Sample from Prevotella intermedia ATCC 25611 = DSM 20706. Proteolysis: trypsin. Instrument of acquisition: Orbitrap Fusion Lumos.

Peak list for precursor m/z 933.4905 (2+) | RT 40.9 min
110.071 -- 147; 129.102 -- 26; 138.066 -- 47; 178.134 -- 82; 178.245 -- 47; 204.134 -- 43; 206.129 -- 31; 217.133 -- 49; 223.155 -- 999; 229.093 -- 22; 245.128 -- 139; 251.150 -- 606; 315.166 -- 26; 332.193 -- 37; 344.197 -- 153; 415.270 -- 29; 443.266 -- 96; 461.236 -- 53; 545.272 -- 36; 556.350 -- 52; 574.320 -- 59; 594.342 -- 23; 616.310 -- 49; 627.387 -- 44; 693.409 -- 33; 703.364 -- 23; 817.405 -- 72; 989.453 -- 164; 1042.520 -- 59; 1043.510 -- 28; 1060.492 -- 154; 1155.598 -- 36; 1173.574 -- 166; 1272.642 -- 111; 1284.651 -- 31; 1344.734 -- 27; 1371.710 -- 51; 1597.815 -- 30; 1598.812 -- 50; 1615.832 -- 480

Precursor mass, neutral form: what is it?
1864.966 Da, from (m/z − 1.00728) × 2.

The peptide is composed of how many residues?
17 residues long.

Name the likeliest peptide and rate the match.
- HIPFVVLAGDNEIEQGK (very strong, 99%)

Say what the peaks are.
110.071  immonium H
129.102  y1-H2O
204.134  y2
217.133  internal PF-CO
223.155  a2
245.128  internal PF
251.150  b2
315.166  y3-NH3
332.193  y3
344.197  internal PFV
443.266  internal PFVV
461.236  y4
556.350  internal PFVVL
574.320  y5
594.342  b5
627.387  internal PFVVLA
693.409  b6
703.364  y6
817.405  y7
989.453  y9
1060.492  y10
1173.574  y11
1272.642  y12
1371.710  y13
1597.815  y15-H2O
1598.812  y15-NH3
1615.832  y15

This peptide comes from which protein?
Histidine--tRNA ligase (hisS, A0A0S3UHC6), residues 413 to 429.